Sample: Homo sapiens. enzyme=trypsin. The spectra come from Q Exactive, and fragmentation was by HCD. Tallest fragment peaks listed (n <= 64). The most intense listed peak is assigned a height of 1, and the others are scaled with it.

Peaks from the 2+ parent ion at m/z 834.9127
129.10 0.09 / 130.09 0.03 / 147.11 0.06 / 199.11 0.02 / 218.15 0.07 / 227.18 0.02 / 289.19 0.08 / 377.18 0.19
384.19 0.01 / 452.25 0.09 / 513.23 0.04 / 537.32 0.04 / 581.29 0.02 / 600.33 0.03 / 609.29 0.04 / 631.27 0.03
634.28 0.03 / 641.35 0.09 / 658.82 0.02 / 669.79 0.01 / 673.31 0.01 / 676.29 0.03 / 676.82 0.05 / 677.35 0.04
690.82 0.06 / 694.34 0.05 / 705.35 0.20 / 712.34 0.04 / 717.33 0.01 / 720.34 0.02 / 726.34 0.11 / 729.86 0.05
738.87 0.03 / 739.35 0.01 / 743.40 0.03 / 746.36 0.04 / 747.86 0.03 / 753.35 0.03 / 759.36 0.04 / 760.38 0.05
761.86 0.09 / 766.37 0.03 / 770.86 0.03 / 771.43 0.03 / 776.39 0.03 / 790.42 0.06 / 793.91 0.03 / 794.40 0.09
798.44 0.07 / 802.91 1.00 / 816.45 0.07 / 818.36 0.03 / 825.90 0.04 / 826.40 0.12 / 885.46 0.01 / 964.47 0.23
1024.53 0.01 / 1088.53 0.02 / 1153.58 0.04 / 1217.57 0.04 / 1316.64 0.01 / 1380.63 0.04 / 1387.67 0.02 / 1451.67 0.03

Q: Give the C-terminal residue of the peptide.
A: That is lysine (K).

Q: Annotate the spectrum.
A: 802.91 -> parent-CH4SO^2, 964.47 -> y(9), 705.35 -> b(5), 826.40 -> parent-NH3^2, 726.34 -> b(12)^2, 452.25 -> y(4), 641.35 -> b(5)-CH4SO, 761.86 -> b(13)^2, 129.10 -> y(1)-H2O, 289.19 -> y(3), 218.15 -> y(2), 147.11 -> y(1), 690.82 -> b(11)^2, 1217.57 -> b(10), 825.90 -> parent-H2O^2, 1153.58 -> b(10)-CH4SO, 609.29 -> b(10)^2, 1380.63 -> b(11), 513.23 -> int PTGQE, 677.35 -> a(5), 1451.67 -> b(12), 753.35 -> b(13)-NH3^2, 766.37 -> y(7), 676.29 -> int PTGQEY, 747.86 -> y(13)-H2O^2, 130.09 -> y(1)-NH3, 581.29 -> y(5), 1387.67 -> b(12)-CH4SO, 1088.53 -> b(9), 717.33 -> b(12)-H2O^2, 384.19 -> int PTGQ, 1024.53 -> b(9)-CH4SO, 1316.64 -> b(11)-CH4SO

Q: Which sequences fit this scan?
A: RC(+57.02)M(+15.99)KIPTGQEYAAK
Confidence in the match: 99%

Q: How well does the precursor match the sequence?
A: Expected m/z 834.9135; deviation -0.9 ppm.